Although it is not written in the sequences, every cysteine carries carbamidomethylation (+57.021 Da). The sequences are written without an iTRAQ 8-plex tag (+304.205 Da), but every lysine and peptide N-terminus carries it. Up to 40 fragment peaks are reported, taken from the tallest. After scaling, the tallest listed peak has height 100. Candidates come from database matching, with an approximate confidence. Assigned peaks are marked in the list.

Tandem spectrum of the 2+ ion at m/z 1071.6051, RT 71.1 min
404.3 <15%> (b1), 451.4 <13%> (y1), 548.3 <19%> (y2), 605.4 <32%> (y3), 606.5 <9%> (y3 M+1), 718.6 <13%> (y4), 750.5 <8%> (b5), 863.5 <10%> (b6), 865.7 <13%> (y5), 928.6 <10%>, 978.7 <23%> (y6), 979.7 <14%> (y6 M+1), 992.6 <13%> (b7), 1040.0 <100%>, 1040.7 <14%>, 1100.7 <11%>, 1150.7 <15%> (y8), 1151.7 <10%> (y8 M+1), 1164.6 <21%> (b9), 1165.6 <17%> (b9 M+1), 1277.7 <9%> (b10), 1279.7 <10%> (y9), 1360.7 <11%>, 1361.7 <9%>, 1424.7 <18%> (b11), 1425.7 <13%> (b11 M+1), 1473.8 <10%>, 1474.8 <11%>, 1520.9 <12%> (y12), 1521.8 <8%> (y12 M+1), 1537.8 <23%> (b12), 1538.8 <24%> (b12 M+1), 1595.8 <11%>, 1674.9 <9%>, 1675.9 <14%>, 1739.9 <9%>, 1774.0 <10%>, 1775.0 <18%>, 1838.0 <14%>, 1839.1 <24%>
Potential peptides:
- VM[Oxidation]AGALEGDLFIGPK 60%
- VM[Oxidation]AGALEGDIFIGPK 35%

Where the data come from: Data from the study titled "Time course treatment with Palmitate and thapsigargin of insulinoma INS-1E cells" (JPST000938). Organism: Rattus rattus. Conditions of this sample: material: INS-1E insulinoma cells; strain: INS-1E. The proteins were cleaved with trypsin. The fragmentation method was CID, and the measurements were made on LTQ Orbitrap Velos. Fragment tolerance: 0.5 m/z.